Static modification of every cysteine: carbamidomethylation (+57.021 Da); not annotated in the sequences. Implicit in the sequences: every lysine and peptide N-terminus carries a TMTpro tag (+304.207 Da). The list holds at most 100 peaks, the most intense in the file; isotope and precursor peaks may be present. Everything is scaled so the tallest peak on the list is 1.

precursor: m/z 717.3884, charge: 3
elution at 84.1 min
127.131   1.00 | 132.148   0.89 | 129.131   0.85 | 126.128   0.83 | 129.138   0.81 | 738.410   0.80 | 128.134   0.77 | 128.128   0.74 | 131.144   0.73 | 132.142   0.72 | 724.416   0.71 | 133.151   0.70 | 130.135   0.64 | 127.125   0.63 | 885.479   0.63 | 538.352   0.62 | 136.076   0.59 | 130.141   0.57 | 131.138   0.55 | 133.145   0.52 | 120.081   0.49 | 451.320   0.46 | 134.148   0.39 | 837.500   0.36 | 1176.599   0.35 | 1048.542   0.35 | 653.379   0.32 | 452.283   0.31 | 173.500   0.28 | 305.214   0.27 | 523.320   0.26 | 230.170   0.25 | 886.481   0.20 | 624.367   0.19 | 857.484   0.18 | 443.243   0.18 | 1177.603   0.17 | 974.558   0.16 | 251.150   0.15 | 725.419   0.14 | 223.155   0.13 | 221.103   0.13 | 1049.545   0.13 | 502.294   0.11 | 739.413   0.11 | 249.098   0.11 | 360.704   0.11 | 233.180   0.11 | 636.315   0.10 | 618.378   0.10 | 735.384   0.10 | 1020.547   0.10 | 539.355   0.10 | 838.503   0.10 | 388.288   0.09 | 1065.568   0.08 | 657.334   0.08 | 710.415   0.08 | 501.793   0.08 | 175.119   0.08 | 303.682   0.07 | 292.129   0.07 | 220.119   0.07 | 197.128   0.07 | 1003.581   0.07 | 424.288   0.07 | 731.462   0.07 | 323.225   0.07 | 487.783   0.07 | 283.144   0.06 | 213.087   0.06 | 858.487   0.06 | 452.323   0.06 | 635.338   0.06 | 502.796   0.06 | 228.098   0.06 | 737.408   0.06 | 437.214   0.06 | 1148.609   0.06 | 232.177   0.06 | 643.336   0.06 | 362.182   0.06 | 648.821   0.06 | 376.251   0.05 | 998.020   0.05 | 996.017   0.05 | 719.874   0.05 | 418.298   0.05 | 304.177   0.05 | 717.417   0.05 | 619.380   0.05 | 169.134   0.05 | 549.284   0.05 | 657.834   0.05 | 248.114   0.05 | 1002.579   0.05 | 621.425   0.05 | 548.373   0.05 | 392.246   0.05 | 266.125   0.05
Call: FATNFYQHLADSK
Certainty: 0.99
Cleavages seen: 12 of 12
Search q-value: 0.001
Residues whose order the peaks leave open: none
Peak assignments: 120.08: imm. F | 126.13: reporter ion | 127.13: reporter ion | 127.13: reporter ion | 128.13: reporter ion | 128.13: reporter ion | 129.13: reporter ion | 129.14: reporter ion | 130.14: reporter ion | 130.14: reporter ion | 131.14: reporter ion | 131.14: reporter ion | 132.14: reporter ion | 132.15: reporter ion | 133.15: reporter ion | 133.15: reporter ion | 134.15: reporter ion | 136.08: imm. Y | 223.16: internal HL-CO | 251.15: internal HL | 266.13: internal QH | 292.13: internal YQ | 305.21: cleaved tag | 424.29: a1 | 437.21: internal HLAD | 451.32: y1 | 452.28: b1 | 452.32: y1 iso1 | 487.78: y6(2+) | 523.32: b2 | 538.35: y2 | 539.36: y2 iso1 | 624.37: b3 | 648.82: b8-NH3(2+) | 653.38: y3 | 657.33: b8(2+) | 657.83: b8(2+) iso1 | 710.42: a4 | 724.42: y4 | 725.42: y4 iso1 | 738.41: b4 | 739.41: b4 iso1 | 837.50: y5 | 838.50: y5 iso1 | 857.48: a5 | 858.49: a5 iso1 | 885.48: b5 | 886.48: b5 iso1 | 974.56: y6 | 1020.55: a6 | 1048.54: b6 | 1049.55: b6 iso1 | 1148.61: a7 | 1176.60: b7 | 1177.60: b7 iso1

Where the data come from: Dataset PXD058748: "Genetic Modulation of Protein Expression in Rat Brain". This one is from Rattus norvegicus. Sample conditions: material: whole brain. Enzyme used for proteolysis: trypsin. The fragmentation method was HCD, and the measurements were made on Orbitrap Fusion.